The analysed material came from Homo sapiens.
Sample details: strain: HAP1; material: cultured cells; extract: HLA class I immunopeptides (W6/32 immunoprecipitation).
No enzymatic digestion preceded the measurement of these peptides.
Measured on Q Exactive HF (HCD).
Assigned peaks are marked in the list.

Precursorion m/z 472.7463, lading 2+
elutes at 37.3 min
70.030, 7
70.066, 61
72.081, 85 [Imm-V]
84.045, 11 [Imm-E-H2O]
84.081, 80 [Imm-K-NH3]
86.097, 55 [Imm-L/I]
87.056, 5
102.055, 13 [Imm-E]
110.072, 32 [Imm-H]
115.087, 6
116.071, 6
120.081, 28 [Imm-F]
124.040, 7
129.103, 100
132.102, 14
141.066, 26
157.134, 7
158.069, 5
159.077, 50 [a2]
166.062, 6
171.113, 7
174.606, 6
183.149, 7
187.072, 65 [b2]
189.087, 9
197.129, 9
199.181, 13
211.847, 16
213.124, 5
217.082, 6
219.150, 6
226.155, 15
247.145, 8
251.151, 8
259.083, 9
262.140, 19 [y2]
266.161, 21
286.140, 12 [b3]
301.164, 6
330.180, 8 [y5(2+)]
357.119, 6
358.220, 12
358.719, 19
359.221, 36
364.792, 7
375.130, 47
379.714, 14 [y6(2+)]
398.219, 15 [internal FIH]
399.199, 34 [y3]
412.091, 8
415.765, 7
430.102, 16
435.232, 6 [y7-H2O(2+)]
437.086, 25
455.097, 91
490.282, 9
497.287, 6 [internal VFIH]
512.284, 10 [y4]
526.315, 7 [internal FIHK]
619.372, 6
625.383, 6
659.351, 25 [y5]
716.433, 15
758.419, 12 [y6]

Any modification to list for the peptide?
No, none to report.

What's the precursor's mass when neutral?
943.478 Da; that is (m/z − 1.00728) times 2.

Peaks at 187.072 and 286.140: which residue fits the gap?
Gap 99.068: valine (V), residue mass 99.068.

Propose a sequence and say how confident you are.
GEVFIHKD (confidence 95%)

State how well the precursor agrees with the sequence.
The calculated m/z is 472.7454, so the error is +1.8 ppm.

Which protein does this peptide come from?
Non-POU domain-containing octamer-binding protein (NONO, Q15233), residues 101 to 108.

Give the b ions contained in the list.
b2 and b3.